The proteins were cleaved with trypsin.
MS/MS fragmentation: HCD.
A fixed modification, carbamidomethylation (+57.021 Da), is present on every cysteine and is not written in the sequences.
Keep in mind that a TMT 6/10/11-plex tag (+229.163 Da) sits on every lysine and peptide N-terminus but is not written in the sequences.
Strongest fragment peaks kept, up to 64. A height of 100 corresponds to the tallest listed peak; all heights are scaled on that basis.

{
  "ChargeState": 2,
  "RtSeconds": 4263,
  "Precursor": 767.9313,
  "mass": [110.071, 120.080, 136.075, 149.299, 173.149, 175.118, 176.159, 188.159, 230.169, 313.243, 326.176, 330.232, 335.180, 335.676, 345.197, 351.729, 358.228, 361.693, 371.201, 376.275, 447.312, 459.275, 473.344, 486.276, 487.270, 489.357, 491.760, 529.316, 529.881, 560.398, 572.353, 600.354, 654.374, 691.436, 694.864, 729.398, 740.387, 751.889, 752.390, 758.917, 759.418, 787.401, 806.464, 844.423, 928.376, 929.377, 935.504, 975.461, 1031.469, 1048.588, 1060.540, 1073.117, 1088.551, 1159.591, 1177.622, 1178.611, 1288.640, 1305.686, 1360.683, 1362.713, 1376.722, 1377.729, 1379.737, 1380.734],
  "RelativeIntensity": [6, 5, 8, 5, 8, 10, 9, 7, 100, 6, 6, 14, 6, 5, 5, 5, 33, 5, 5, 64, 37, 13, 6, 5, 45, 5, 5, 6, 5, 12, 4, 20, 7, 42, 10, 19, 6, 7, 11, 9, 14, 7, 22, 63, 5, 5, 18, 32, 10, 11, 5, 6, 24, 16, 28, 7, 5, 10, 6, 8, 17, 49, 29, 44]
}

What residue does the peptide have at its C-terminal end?
It is lysine (K).

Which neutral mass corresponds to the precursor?
1533.848 Da, where the mass equals 2 times (m/z − 1.00728).

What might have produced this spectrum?
1) QELEDMLAK: 0.99

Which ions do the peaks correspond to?
230.17 is whole tag, 330.23 is a1, 358.23 is b1, 376.28 is y1, 447.31 is y2, 459.28 is a2, 487.27 is b2, 560.40 is y3, 572.35 is a3, 600.35 is b3, 691.44 is y4, 729.40 is b4, 758.92 is prec-H2O++, 759.42 is prec-NH3++, 806.46 is y5, 844.42 is b5, 935.50 is y6, 975.46 is b6, 1048.59 is y7, 1088.55 is b7, 1159.59 is b8, 1177.62 is y8